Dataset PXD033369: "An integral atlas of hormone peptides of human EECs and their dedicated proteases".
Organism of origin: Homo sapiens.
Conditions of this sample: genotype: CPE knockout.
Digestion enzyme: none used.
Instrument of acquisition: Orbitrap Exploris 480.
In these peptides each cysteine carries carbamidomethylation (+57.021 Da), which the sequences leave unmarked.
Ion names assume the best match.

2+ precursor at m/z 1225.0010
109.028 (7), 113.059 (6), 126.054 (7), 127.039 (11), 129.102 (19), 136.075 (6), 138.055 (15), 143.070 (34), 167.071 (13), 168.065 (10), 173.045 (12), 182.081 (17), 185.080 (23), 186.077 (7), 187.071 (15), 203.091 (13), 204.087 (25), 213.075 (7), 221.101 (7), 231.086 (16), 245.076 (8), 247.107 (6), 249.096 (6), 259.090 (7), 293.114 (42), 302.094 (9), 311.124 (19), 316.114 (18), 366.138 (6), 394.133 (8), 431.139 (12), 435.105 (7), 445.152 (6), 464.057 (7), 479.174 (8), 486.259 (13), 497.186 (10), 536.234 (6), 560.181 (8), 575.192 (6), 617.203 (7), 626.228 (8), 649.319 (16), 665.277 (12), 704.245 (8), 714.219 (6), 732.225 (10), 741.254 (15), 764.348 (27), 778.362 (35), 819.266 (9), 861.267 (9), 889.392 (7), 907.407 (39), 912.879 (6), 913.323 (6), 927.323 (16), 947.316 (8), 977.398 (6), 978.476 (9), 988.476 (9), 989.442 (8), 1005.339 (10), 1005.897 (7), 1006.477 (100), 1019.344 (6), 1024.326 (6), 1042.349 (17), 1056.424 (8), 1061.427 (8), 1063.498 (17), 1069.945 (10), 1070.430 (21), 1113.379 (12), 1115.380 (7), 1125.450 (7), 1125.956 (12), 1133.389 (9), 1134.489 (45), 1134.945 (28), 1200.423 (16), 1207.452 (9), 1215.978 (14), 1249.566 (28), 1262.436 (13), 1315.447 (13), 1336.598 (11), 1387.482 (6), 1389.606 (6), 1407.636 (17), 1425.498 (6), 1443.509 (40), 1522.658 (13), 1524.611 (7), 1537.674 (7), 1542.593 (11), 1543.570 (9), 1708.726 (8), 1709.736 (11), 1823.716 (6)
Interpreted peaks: 182.081 = y_1 +Y | 311.124 = y_2 +E | 497.186 = y_4 +GE | 626.228 = y_5 +E | 741.254 = y_6 +D | 927.323 = y_8 +GE | 1042.349 = y_9 +D | 1113.379 = y_10 +A | 1200.423 = y_11 +S | 1315.447 = y_12 +D | 1443.509 = y_14 +GA | 1542.593 = y_15 +V | 486.259 = b_4 | 649.319 = b_5 +Y | 778.362 = b_6 +E | 907.407 = b_7 +E | 1006.477 = b_8 +V | 1063.498 = b_9 +G | 1249.566 = b_11 +AD | 1336.598 = b_12 +S | 1407.636 = b_13 +A | 1522.658 = b_14 +D | 1708.726 = b_16 +GE | 1069.945 = b_20(2+) | 293.114 = y_2-H2O | 479.174 = y_4-H2O | 1024.326 = y_9-H2O | 1425.498 = y_14-H2O | 889.392 = b_7-H2O | 988.476 = b_8-H2O | 989.442 = b_8-NH3 | 1389.606 = b_13-H2O | 1061.427 = b_20-NH3(2+) | 1125.450 = b_21-H2O(2+) | 1125.956 = b_21-NH3(2+) | 978.476 = a_8 | 1215.978 = precursor-H2O(2+) | 187.071 = int. AD | 245.076 = int. ED | 316.114 = int. EGE | 431.139 = int. GEDE | 536.234 = int. EKDY | 136.075 = immonium Y | 1709.736 = b_16 M+1
Ranked matches:
#1 LEKDYEEVGADSADGEDEGEEY (90%)
Chemical formula: C101H145N23O48 | Error: +10.7 ppm | Share of listed intensity explained: 54% | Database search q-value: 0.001 | Order taken from the database: L1-D4, G15-E16, G19-E20